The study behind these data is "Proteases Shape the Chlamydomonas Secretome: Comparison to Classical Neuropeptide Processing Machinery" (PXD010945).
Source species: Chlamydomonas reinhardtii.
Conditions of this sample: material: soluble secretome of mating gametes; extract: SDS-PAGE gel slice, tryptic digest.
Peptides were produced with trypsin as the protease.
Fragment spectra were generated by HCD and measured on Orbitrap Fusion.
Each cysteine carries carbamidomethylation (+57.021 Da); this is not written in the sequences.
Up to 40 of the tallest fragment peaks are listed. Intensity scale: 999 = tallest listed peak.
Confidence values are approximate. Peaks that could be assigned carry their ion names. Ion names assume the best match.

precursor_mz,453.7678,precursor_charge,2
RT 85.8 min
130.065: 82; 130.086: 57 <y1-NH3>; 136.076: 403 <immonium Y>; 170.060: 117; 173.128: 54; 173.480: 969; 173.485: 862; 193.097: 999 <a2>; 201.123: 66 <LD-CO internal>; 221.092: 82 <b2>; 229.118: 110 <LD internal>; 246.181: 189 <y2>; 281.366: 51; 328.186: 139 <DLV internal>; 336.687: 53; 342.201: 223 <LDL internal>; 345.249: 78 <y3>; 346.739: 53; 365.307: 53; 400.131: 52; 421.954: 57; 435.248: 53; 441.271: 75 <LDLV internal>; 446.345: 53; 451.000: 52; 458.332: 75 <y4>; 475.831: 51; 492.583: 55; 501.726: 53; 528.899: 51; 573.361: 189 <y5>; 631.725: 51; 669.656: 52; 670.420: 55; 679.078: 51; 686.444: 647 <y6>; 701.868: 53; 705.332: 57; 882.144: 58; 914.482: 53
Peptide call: GYLDLVVK
Chance of being right: 0.99
Close rivals: none
Molecular formula: C43H71N9O12 | Mass error: -1.3 ppm | Intensity explained: 51% | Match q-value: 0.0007 | Organism: Chlamydomonas reinhardtii